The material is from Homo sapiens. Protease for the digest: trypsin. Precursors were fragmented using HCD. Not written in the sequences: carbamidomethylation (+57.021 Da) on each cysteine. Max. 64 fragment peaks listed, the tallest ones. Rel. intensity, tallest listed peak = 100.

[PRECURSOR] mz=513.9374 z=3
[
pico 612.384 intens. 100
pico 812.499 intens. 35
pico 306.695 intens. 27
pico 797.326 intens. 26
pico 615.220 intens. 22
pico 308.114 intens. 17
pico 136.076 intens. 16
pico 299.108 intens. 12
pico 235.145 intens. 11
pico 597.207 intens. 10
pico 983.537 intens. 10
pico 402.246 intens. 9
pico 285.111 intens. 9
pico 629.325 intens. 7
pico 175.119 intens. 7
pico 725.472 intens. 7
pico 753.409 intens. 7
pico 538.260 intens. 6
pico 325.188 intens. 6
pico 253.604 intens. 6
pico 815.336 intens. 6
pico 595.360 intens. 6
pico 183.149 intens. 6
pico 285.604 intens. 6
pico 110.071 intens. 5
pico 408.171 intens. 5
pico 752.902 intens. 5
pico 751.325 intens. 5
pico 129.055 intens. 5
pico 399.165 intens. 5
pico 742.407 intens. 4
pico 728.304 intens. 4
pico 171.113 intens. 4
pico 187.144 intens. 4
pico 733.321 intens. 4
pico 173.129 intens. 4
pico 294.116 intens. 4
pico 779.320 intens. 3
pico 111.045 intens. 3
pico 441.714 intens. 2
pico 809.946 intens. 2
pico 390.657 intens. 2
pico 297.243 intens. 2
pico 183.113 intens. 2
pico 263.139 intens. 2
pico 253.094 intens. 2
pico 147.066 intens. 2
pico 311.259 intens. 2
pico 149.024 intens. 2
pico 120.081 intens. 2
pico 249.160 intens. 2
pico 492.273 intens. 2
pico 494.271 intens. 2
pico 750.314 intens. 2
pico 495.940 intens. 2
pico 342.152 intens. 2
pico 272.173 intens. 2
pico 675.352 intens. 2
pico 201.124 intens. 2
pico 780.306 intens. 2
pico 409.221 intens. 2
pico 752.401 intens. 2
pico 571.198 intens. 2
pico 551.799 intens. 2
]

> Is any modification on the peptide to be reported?
Yes. What should be reported: oxidation on M3.

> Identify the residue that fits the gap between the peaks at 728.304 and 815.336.
Gap: 87.032 | Match: serine (S) | Residue mass: 87.032

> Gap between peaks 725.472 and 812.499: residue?
That is a gap of 87.027, so it matches serine (S) (residue mass 87.032).

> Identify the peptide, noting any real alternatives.
  HDM[+15.9949]NTLSLPLNIR (confidence 99%)

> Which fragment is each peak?
175.119 y_1, 402.246 y_3, 612.384 y_5, 306.695 y_5++, 725.472 y_6, 812.499 y_7, 253.094 b_2, 615.220 b_5, 308.114 b_5++, 728.304 b_6, 815.336 b_7, 408.171 b_7++, 595.360 y_5-NH3, 597.207 b_5-H2O, 299.108 b_5-H2O++, 797.326 b_7-H2O, 399.165 b_7-H2O++, 173.129 int. LS-CO, 183.113 int. LS-H2O, 201.124 int. LS, 325.188 int. PLN, 110.071 imm H

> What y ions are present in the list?
y1, y3, y5, y6 and y7.

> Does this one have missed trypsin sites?
No missed sites.

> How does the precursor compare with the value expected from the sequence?
The calculated m/z equals 513.9364; accordingly, the error equals +1.9 ppm.

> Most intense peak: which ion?
You are looking at y_5 at m/z 612.384, which corresponds to the last 5 residues (PLNIR), charge 1+.